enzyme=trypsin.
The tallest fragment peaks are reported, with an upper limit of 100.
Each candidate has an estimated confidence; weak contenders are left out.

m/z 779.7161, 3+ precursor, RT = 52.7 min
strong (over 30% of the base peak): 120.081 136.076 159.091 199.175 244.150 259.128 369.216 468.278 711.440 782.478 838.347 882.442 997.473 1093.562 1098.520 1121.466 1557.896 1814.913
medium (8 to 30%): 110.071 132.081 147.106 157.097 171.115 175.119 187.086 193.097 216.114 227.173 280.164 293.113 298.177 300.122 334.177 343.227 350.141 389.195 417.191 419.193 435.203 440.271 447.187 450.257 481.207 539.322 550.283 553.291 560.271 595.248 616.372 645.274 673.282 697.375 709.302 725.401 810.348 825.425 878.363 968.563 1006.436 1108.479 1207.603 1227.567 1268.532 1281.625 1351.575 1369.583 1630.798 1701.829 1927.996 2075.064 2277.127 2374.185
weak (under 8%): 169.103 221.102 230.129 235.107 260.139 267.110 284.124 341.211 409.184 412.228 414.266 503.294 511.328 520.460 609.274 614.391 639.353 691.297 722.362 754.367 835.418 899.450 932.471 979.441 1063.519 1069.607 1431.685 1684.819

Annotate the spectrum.
imm(H) at 110.071 | imm(F) at 120.081 | imm(W) at 159.091 | a2 at 216.114 | int PSL-H2O at 280.164 | int PAD at 284.124 | int PSL at 298.177 | int APSL at 369.216 | int EAAH at 409.184 | y4 at 414.266 | int FTW-H2O at 417.191 | int FTW at 435.203 | y6 at 614.391 | b7-H2O at 691.297 | b7 at 709.302 | y7 at 711.440 | y8 at 782.478 | a8 at 810.348 | b8 at 838.347 | y9 at 968.563 | b10 at 1006.436 | y10 at 1069.607 | b11 at 1121.466 | b12 at 1268.532 | b13-H2O at 1351.575 | b13 at 1369.583

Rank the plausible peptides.
GWGEAAHEPADFTWAPSLAVPK
Estimated probability: 0.99

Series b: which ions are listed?
b7, b8, b10, b11, b12 and b13.

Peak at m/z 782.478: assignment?
That's y8 at m/z 782.478, in other words the last 8 residues (APSLAVPK), charge 1+.

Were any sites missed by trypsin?
Zero.